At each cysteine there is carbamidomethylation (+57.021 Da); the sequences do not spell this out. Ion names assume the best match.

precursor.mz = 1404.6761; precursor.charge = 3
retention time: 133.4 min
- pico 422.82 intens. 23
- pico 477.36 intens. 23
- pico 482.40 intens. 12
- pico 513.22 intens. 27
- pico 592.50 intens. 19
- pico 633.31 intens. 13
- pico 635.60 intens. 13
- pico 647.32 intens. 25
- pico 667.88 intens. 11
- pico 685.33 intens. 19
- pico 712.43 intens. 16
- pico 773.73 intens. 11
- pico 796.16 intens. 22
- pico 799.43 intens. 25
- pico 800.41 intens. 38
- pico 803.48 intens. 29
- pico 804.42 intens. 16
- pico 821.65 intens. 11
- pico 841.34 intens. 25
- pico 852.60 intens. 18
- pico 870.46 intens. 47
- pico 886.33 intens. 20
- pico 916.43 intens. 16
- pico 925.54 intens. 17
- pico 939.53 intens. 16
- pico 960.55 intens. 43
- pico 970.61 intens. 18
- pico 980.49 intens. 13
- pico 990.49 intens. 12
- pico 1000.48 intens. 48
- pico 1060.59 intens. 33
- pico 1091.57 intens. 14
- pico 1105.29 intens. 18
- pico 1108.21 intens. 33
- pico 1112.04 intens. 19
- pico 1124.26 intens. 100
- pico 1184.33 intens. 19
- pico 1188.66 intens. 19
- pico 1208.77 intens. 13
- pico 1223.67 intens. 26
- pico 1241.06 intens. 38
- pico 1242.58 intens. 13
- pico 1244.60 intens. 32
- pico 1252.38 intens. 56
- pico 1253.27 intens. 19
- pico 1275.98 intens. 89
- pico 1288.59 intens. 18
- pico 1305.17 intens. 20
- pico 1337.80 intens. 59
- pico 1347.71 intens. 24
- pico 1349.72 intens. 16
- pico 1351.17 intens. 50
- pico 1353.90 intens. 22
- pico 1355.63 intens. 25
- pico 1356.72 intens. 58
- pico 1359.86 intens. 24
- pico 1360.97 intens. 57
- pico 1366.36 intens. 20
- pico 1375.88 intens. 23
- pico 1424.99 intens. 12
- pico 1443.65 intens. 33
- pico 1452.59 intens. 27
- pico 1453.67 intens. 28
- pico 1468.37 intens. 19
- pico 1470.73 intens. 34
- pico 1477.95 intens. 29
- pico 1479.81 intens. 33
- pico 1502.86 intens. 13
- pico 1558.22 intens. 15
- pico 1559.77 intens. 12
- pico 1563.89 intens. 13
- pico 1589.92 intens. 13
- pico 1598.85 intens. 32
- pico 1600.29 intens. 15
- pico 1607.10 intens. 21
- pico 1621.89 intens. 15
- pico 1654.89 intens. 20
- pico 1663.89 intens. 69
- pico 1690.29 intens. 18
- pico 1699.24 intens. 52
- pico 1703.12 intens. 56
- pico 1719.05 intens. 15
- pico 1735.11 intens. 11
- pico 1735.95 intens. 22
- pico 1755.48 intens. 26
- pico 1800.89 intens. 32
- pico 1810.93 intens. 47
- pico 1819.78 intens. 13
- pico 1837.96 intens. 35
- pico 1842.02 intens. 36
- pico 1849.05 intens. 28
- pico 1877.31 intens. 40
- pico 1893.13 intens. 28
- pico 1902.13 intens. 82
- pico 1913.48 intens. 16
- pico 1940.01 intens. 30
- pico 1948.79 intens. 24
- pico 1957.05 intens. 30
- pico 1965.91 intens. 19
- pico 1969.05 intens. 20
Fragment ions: 685.33 [b6-H2O]; 841.34 [y7]; 960.55 [y17²⁺]; 1124.26 [y20²⁺]; 1188.66 [y21²⁺]; 1242.58 [b11-H2O]; 1252.38 [y22²⁺]; 1275.98 [y34³⁺]; 1288.59 [y23²⁺]; 1355.63 [y12]; 1452.59 [y13-H2O]; 1453.67 [y13-NH3]; 1470.73 [y13]; 1589.92 [y28-H2O²⁺ or y14-NH3]; 1598.85 [y28²⁺]; 1699.24 [y30²⁺]; 1735.95 [y15]; 1755.48 [y31²⁺]; 1819.78 [b16-NH3 or y32²⁺]; 1849.05 [y16]; 1948.79 [b17-NH3]; 1965.91 [b17]
Interpretation: QMQGEEIAEEDLQK[Label:13C(6)15N(2)]AQEQAQAIEK[Label:13C(6)15N(2)]DENISALMNAEQK[Label:13C(6)15N(2)] (probable)
Modifications: a heavy SILAC label on K14, a heavy SILAC label on K24 and a heavy SILAC label on K37; Chemical formula: C154[13C]18H283N43[15N]6O68S2; Calculated mass: 4211.0060 Da; Backbone bonds with an ion: 14 of 36; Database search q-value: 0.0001; From protein: UPF0342 protein NWMN_1737 (NWMN_1737, A6QI27); Location: 56-92; Protein's organism: Staphylococcus aureus; Precursor neutral mass: 4211.006 Da

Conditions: In terms of species, the sample is from Staphylococcus aureus subsp. aureus str. Newman. Digested with trypsin. How were the ions fragmented? By CID. Fragment tolerance: 0.5 m/z.